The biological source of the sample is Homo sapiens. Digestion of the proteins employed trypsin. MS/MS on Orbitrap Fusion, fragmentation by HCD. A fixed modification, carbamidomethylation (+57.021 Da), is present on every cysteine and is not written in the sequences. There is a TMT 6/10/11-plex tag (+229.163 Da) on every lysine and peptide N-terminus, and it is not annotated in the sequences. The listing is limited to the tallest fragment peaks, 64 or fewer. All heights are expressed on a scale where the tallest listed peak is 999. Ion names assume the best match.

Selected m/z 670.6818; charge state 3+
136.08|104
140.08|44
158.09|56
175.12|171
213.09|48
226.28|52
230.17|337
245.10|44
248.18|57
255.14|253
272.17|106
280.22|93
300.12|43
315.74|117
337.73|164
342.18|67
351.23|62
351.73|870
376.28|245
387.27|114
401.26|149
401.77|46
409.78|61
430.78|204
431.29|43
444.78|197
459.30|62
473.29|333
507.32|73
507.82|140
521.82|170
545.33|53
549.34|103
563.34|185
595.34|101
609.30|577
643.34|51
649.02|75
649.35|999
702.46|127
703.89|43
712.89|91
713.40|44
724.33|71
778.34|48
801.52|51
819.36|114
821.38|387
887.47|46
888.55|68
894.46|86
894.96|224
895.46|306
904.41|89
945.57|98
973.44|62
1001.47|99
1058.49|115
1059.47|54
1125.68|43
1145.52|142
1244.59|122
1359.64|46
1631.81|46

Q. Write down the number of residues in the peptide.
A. A total of 14 residues.

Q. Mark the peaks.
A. 136.08 (imm. Y), 158.09 (y1-NH3+), 175.12 (y1+), 213.09 (PD internal), 230.17 (intact tag), 245.10 (PM[+15.9949] internal), 255.14 (y2-NH3+), 272.17 (y2+), 300.12 (PDS internal), 342.18 (y3-NH3+), 351.73 (b2++), 401.26 (b3++), 444.78 (b4++), 473.29 (b5++), 521.82 (b6++), 595.34 (b7++), 609.30 (y5+), 649.35 (parent-CH4SO+++), 702.46 (b2+), 724.33 (y6+), 801.52 (b3+), 821.38 (y7+), 888.55 (b4+), 904.41 (y8-CH4SO+), 945.57 (b5+), 1001.47 (y9-CH4SO+), 1058.49 (y10-CH4SO+), 1145.52 (y11-CH4SO+), 1244.59 (y12-CH4SO+)

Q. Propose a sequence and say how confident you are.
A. KDVSGPM[+15.9949]PDSYSPR
Estimated confidence: 99%

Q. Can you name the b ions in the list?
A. b2, b3, b4, b5, b6 and b7.

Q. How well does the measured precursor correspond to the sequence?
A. The m/z calculates to 670.6837, so the error is -2.9 ppm.

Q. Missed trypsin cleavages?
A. The peptide has 1, after K1.

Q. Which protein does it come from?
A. Valine--tRNA ligase (VARS1, P26640), residues 290 to 303.